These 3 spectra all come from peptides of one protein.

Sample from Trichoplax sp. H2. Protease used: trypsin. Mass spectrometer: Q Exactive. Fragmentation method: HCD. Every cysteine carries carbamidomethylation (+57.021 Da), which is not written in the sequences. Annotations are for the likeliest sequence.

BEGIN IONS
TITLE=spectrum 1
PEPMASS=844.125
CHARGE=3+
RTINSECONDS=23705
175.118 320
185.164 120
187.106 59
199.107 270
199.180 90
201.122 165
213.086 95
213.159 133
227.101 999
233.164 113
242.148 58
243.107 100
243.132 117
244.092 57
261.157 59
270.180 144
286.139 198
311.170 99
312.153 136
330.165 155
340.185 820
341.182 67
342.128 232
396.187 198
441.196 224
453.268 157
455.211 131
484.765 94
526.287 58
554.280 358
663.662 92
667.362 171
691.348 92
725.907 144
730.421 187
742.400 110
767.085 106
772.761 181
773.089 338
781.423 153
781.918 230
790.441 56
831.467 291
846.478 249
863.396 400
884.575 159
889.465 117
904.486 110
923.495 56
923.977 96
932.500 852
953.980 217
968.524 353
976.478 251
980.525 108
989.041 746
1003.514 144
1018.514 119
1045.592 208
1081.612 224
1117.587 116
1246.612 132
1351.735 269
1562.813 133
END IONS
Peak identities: 175.12 -> y1; 730.42 -> y8; 831.47 -> y9; 968.52 -> y10; 484.77 -> y10^2; 1081.61 -> y11; 1351.74 -> y14; 725.91 -> y15^2; 846.48 -> y17^2; 932.50 -> y19^2; 989.04 -> y20^2; 1045.59 -> y21^2; 772.76 -> y23^3; 312.15 -> b3; 441.20 -> b4; 554.28 -> b5; 667.36 -> b6; 781.42 -> y16-NH3^2; 923.50 -> y19-H2O^2; 923.98 -> y19-NH3^2; 980.53 -> y20-NH3^2; 187.11 -> a2; 526.29 -> a5; 185.16 -> int VL-CO; 199.11 -> int PE-CO; 213.09 -> int DP; 213.16 -> int VL; 227.10 -> int PE; 242.15 -> int IQ; 243.13 -> int EI; 286.14 -> int IGD; 340.19 -> int PEI; 342.13 -> int DPE; 453.27 -> int PEII; 455.21 -> int DPEI; 773.09 -> y23^3 iso1; 781.92 -> y16-NH3^2 iso1
Putative peptide: VDPEIIGDIQVGNVLHTGSGAVLAR (99%)

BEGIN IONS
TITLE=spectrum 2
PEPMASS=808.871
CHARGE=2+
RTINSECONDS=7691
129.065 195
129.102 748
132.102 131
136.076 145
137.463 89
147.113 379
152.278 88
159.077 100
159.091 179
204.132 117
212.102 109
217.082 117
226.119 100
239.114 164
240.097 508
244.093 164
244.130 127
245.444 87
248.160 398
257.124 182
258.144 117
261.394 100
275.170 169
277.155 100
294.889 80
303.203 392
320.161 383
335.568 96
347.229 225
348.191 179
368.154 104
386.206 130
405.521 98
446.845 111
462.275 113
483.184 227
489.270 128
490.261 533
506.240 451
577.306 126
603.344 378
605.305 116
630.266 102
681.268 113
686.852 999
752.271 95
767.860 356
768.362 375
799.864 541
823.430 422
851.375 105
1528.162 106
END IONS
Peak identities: 147.11 -> y1; 275.17 -> y2; 490.26 -> y4; 603.34 -> y5; 823.43 -> y7; 257.12 -> b2; 129.10 -> y1-H2O; 258.14 -> y2-NH3; 386.21 -> y3-NH3; 239.11 -> b2-H2O; 240.10 -> b2-NH3; 368.15 -> b3-NH3; 483.18 -> b4-NH3; 799.86 -> parent-H2O^2; 136.08 -> Imm-Y
Putative peptide: QQQDFM[Oxidation]GYLSQQK (99%)

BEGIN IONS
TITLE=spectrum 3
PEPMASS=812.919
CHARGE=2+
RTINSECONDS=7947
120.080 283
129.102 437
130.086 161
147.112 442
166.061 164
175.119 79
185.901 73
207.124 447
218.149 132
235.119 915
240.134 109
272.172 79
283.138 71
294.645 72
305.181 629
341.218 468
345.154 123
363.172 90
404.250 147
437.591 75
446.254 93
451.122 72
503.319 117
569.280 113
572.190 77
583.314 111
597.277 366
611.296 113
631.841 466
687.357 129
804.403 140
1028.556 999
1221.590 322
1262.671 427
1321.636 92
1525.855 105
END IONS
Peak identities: 147.11 -> y1; 218.15 -> y2; 305.18 -> y3; 404.25 -> y4; 503.32 -> y5; 1028.56 -> y10; 583.31 -> y11^2; 1262.67 -> y12; 631.84 -> y12^2; 597.28 -> b5; 1221.59 -> b11; 611.30 -> b11^2; 129.10 -> y1-H2O; 130.09 -> y1-NH3; 687.36 -> y13-NH3^2; 345.15 -> b3-H2O; 569.28 -> a5; 804.40 -> parent-NH3^2; 207.12 -> int PH-CO; 235.12 -> int PH; 120.08 -> Imm-F
Putative peptide: FSQPHPDDVVVVSAK (99%)

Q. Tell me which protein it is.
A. Uncharacterized protein (TRIADDRAFT_37427, B3RT97, Trichoplax adhaerens).

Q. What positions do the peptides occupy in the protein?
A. FSQPHPDDVVVVSAK (33-47), VDPEIIGDIQVGNVLHTGSGAVLAR (81-105), QQQDFMGYLSQQK (201-213).

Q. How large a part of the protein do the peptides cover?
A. Together they cover 53 out of 433 residues (12%).